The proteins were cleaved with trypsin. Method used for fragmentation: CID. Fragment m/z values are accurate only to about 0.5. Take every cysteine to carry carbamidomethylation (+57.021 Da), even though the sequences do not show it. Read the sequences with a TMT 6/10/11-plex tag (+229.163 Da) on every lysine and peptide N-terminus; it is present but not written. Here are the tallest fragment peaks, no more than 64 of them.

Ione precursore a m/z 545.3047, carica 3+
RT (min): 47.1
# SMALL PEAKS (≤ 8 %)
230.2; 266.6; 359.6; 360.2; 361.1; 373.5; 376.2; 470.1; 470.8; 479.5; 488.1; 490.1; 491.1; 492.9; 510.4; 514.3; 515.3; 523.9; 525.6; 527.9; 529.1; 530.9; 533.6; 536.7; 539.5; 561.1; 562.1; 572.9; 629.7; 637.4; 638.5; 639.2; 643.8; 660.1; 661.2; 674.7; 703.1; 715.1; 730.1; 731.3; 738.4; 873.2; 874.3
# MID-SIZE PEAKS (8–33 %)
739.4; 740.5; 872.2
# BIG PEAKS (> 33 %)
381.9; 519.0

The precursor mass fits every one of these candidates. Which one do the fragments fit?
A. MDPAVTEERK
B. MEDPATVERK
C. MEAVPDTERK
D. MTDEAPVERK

C fits best.

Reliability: 0.99
Assignments: 266.6: y2^2; 381.9: y4^2 or y8^3; 490.1: b2; 572.9: y8^2; 637.4: y9^2; 660.1: b4; 872.2: b6; 873.2: b6+i